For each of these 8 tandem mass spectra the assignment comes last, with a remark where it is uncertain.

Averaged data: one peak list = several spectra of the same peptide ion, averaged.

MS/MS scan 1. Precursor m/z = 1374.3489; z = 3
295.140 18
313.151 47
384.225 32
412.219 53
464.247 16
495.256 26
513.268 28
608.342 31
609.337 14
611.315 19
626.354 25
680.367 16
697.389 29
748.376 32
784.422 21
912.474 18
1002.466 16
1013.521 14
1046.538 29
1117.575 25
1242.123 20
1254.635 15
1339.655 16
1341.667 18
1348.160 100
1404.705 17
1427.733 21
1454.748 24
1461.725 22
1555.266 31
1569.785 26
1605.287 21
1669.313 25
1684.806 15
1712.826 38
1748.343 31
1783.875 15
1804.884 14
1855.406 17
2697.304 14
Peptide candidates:
* PTNVTLASGATWNIPDNATVQSVVDDLSHAGQIHFTSTR | 99%
Share of listed intensity explained: 89% | Protein match: Antigen 43 (flu, P39180)
Peaks accounted for:
* 295.140 = b3-18
* 313.151 = b3
* 384.225 = a4
* 412.219 = b4
* 464.247 = y4
* 513.268 = b5
* 608.342 = b6-18
* 609.337 = b6-18 iso1
* 611.315 = y5
* 626.354 = b6
* 680.367 = b7-17
* 697.389 = b7
* 748.376 = y6
* 784.422 = b8
* 912.474 = b10
* 1013.521 = b11
* 1046.538 = y9
* 1117.575 = y10
* 1242.123 = y23(2+)
* 1254.635 = y11
* 1339.655 = y25-17(2+)
* 1341.667 = y12
* 1348.160 = y25(2+)
* 1404.705 = y26(2+)
* 1454.748 = y13
* 1461.725 = y27(2+)
* 1569.785 = y14
* 1605.287 = y29(2+)
* 1669.313 = y31(2+)
* 1684.806 = y15
* 1712.826 = y32(2+)
* 1748.343 = y33(2+)
* 1783.875 = y16
* 1804.884 = y34(2+)
* 1855.406 = y35(2+)

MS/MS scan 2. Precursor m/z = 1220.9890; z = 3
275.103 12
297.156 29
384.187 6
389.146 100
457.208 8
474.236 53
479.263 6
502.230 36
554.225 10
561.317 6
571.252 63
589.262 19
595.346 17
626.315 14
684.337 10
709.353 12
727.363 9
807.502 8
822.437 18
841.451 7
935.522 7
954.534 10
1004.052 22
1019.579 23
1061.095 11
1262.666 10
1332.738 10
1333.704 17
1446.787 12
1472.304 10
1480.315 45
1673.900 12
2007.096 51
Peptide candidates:
* Q(-17.03)YNISLPAQSLETLIPHVQVIANEPDLVSFLTK | 90%
Share of listed intensity explained: 83% | Protein match: Adenosine deaminase (add, P22333)
Peaks accounted for:
* 275.103 = b2
* 297.156 = internal-PAQ
* 384.187 = internal-PAQS
* 389.146 = b3
* 474.236 = a4
* 502.230 = b4
* 561.317 = internal-PHVQV
* 571.252 = b5-18
* 589.262 = b5
* 595.346 = y5
* 626.315 = internal-PAQSLE
* 684.337 = b6-18
* 807.502 = y7
* 1004.052 = y18(2+)
* 1019.579 = y9
* 1262.666 = y11
* 1333.704 = y12
* 1446.787 = y13
* 1480.315 = y27(2+)
* 1673.900 = y15
* 2007.096 = y18

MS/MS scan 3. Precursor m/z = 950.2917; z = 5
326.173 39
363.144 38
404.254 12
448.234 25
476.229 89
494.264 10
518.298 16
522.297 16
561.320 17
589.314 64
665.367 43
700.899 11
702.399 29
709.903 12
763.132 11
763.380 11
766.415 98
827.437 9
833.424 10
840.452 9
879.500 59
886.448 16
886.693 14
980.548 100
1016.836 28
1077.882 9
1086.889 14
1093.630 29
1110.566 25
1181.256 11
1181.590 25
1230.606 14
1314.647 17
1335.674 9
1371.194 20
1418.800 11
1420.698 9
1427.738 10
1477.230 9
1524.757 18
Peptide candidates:
* Q(-17.03)HNLIIFADEIYDKILYDDAEHHSIAPLAPDLLTITFNGLSK | 90%
Share of listed intensity explained: 82% | Protein match: Glutamate-pyruvate aminotransferase AlaA (alaA, P0A959)
Peaks accounted for:
* 326.173 = internal-PDL
* 363.144 = b3
* 404.254 = y4
* 448.234 = a4
* 476.229 = b4
* 494.264 = internal-PLAPD
* 518.298 = y5
* 561.320 = a5
* 589.314 = b5
* 665.367 = y6
* 700.899 = y13-18(2+)
* 702.399 = b6
* 709.903 = y13(2+)
* 766.415 = y7
* 833.424 = b14-18(2+)
* 879.500 = y8
* 980.548 = y9
* 1016.836 = b26(3+)
* 1086.889 = b28(3+)
* 1093.630 = y10
* 1110.566 = b29(3+)
* 1181.256 = b31(3+)
* 1181.590 = b31(3+) iso1
* 1418.800 = y13
* 1524.757 = b26(2+)

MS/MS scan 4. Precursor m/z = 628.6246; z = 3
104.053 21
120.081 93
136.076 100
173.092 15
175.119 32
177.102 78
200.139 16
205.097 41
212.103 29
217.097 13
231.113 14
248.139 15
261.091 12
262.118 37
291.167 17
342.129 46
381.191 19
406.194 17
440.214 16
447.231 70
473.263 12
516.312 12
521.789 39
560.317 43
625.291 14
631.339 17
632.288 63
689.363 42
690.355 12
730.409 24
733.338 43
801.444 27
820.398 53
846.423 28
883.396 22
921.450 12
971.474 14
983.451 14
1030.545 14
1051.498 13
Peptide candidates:
* QFPN(+0.98)IDNAYMELGTNR | 45%
* QFPNIDN(+0.98)AYMELGTNR | 40%
Protein match: Glutamine-binding periplasmic protein (glnH, P0AEQ3)
Peaks accounted for (first sequence):
* 104.053 = Imm-M
* 120.081 = Imm-F
* 136.076 = Imm-Y
* 175.119 = y1
* 248.139 = a2
* 261.091 = internal-ME
* 447.231 = y4
* 560.317 = y5
* 689.363 = y6
* 690.355 = y6 iso1
* 820.398 = y7
* 883.396 = b8-18
* 983.451 = y8

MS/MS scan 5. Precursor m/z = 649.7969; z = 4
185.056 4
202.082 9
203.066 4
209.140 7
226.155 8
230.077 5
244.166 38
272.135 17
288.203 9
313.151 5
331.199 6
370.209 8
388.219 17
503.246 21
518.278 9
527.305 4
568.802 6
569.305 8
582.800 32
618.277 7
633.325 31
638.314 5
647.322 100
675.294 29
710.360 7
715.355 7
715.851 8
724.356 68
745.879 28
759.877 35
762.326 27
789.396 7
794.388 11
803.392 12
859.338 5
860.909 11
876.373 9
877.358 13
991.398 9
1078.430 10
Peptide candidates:
* RDVRPPAGWEEPGASN(+0.98)NSGDN(+0.98)GSPK | 85%
* RDVRPPAGWEEPGASNN(+0.98)SGDN(+0.98)GSPK | 15%
Share of listed intensity explained: 82% | Protein match: ATP-dependent zinc metalloprotease FtsH (ftsH, P0AAI3)
Peaks accounted for (first sequence):
* 185.056 = internal-SN(+0.98)-18
* 202.082 = internal-NS
* 203.066 = internal-SN(+0.98)
* 226.155 = y2-18
* 230.077 = internal-N(+0.98)N
* 244.166 = y2
* 272.135 = b2
* 313.151 = internal-PGAS
* 331.199 = y3
* 370.209 = y4-18
* 388.219 = y4
* 503.246 = y5
* 518.278 = b9(2+)
* 527.305 = b4
* 582.800 = b10(2+)
* 618.277 = y6
* 638.314 = b11-18(2+)
* 647.322 = b11(2+)
* 675.294 = y7
* 715.355 = b13-18(2+)
* 715.851 = b13-17(2+)
* 724.356 = b13(2+)
* 759.877 = b14(2+)
* 762.326 = y8
* 794.388 = b15-18(2+)
* 803.392 = b15(2+)
* 859.338 = y9-17
* 860.909 = b16(2+)
* 876.373 = y9
* 991.398 = y10
* 1078.430 = y11

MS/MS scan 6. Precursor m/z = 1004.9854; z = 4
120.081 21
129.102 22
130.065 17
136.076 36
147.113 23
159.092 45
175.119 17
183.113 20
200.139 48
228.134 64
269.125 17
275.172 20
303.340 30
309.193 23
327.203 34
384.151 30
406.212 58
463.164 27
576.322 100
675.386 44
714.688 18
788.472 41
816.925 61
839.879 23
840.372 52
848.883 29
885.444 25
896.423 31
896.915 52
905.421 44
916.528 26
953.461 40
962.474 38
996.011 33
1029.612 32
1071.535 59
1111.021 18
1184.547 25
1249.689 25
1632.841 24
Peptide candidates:
* QVVPDYEHLHDAYELLWEM(+15.99)PGNDGYLQLVGIMQK | 90%
Share of listed intensity explained: 78% | Protein match: Ribonucleoside-diphosphate reductase 1 subunit alpha (nrdA, P00452)
Peaks accounted for:
* 129.102 = y1-18
* 136.076 = Imm-Y
* 147.113 = y1
* 159.092 = Imm-W
* 200.139 = a2
* 228.134 = b2
* 269.125 = internal-PGN
* 275.172 = y2
* 309.193 = b3-18
* 327.203 = b3
* 384.151 = internal-PGND
* 406.212 = y3
* 463.164 = internal-WEM(+15.99)
* 576.322 = y5
* 675.386 = y6
* 788.472 = y7
* 816.925 = y15(2+)
* 839.879 = b14-18(2+)
* 840.372 = b14-17(2+)
* 848.883 = b14(2+)
* 896.423 = b15-18(2+)
* 896.915 = b15-17(2+)
* 905.421 = b15(2+)
* 916.528 = y8
* 953.461 = b16-17(2+)
* 1029.612 = y9
* 1111.021 = b18-17(2+)
* 1249.689 = y11
* 1632.841 = y15

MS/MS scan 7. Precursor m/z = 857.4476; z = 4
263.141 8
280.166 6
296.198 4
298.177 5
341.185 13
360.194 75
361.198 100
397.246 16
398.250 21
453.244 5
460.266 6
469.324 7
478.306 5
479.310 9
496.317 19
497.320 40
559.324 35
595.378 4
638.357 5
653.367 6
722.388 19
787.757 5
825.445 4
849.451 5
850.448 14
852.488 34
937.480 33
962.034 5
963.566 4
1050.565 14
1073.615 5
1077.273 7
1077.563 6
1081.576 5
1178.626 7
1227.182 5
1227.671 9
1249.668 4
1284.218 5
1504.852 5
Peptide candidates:
* Q(-17.03)AGEGEAVKVDLNRPM(+15.99)KEILAQLSQYPVSTR | 60%
Peaks accounted for:
* 280.166 = y5(2+)
* 360.194 = internal-YPV
* 559.324 = y5
* 722.388 = y6
* 850.448 = y7
* 937.480 = y8
* 1050.565 = y9
* 1178.626 = y10
* 1249.668 = y11

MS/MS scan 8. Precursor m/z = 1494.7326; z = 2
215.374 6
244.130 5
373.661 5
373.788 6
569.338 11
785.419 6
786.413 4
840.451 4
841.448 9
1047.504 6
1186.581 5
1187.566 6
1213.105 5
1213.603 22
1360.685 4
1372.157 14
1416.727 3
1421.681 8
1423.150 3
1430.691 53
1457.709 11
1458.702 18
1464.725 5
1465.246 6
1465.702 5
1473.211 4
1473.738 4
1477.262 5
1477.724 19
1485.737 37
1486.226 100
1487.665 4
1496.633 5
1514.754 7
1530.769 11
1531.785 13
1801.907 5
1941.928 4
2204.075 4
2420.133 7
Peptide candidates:
* RAVIESEN(+0.98)SAERDQLLENLQEGMEVK | 85%
Share of listed intensity explained: 72% | Protein match: Small ribosomal subunit protein bS1 (rpsA, P0AG67)
Peaks accounted for:
* 569.338 = b5
* 785.419 = b7
* 786.413 = b7 iso1
* 1047.504 = y9
* 1187.566 = b11
* 1213.603 = b21(2+)
* 1372.157 = b24(2+)
* 1416.727 = y25(2+)
* 1421.681 = b25(2+)
* 1430.691 = a13
* 1458.702 = b13
* 1485.737 = prec-18(2+)
* 1486.226 = prec-17(2+)
* 1530.769 = y13
* 1531.785 = y13 iso1
* 1801.907 = y15
* 1941.928 = b17
* 2204.075 = y19
* 2420.133 = y21

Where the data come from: Species: Escherichia coli. Fragmentation mode: HCD.